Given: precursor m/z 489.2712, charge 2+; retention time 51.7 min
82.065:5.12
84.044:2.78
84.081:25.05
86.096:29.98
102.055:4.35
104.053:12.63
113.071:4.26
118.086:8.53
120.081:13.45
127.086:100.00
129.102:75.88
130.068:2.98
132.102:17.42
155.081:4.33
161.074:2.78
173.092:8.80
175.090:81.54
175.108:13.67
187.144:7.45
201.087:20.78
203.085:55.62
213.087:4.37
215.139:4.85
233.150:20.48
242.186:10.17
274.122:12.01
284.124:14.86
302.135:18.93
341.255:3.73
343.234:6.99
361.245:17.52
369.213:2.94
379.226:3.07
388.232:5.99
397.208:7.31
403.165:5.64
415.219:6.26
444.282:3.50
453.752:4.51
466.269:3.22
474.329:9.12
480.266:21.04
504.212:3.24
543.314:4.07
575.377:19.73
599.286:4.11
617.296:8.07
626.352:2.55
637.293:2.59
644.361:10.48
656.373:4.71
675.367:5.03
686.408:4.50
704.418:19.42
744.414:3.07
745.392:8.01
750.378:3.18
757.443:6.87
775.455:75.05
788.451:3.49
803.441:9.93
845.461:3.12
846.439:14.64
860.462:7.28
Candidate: AMAETLKTL
Confidence: 99%
PTMs: none
Calculated monoisotopic mass: 976.5263 Da
Precursor mass error: +1.6 ppm
Matched intensity: 65%
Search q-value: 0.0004
Protein match: Ran GTPase-activating protein 1 (RANGAP1, P46060)
Location: 255-263
Organism: Homo sapiens
Order not fixed by the main ion series: none
Fragment matches:
82.065:5.12 <unassigned>
84.044:2.78 <immonium E-H2O>
84.081:25.05 <immonium K-NH3>
86.096:29.98 <immonium L/I>
102.055:4.35 <immonium E>
104.053:12.63 <immonium M>
113.071:4.26 <unassigned>
118.086:8.53 <unassigned>
120.081:13.45 <unassigned>
127.086:100.00 <unassigned>
129.102:75.88 <unassigned>
130.068:2.98 <unassigned>
132.102:17.42 <y1>
155.081:4.33 <unassigned>
161.074:2.78 <unassigned>
173.092:8.80 <AE-CO internal>
175.090:81.54 <a2>
175.108:13.67 <unassigned>
187.144:7.45 <unassigned>
201.087:20.78 <AE internal>
203.085:55.62 <b2>
213.087:4.37 <unassigned>
215.139:4.85 <y2-H2O>
233.150:20.48 <y2>
242.186:10.17 <LK internal>
274.122:12.01 <b3>
284.124:14.86 <AET-H2O internal>
302.135:18.93 <AET internal>
341.255:3.73 <unassigned>
343.234:6.99 <y3-H2O>
361.245:17.52 <y3>
369.213:2.94 <unassigned>
379.226:3.07 <y7-H2O++>
388.232:5.99 <y7++>
397.208:7.31 <unassigned>
403.165:5.64 <b4>
415.219:6.26 <AETL internal>
444.282:3.50 <TLKT internal>
453.752:4.51 <y8++>
466.269:3.22 <unassigned>
474.329:9.12 <y4>
480.266:21.04 <prec-H2O++>
504.212:3.24 <b5>
543.314:4.07 <unassigned>
575.377:19.73 <y5>
599.286:4.11 <b6-H2O>
617.296:8.07 <b6>
626.352:2.55 <unassigned>
637.293:2.59 <unassigned>
644.361:10.48 <unassigned>
656.373:4.71 <unassigned>
675.367:5.03 <unassigned>
686.408:4.50 <y6-H2O>
704.418:19.42 <y6>
744.414:3.07 <unassigned>
745.392:8.01 <b7>
750.378:3.18 <unassigned>
757.443:6.87 <y7-H2O>
775.455:75.05 <y7>
788.451:3.49 <unassigned>
803.441:9.93 <unassigned>
845.461:3.12 <unassigned>
846.439:14.64 <b8>
860.462:7.28 <unassigned>
Looks chimeric with: KVIGNGSFGV (2+, m/z 489.27): y1 118.086, y2 175.108, b3 341.255, y7 637.293, b7 656.373, y8 750.378, b8 803.441, b9 860.462

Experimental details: Sample origin: Homo sapiens. Sample conditions: run type: fraction series; strain: SK-N-MC expressing HLA-A*02:01; material: cells; health: Ewing sarcoma; treatment: interferon gamma; dose: 100 IU/mL; time: 24 h; extract: HLA class I peptides (bb7.2 immunoprecipitation); fraction: 8. Was there a digestion step? No, the peptides were measured without protease treatment. Recorded with HCD fragmentation (instrument: Orbitrap Fusion).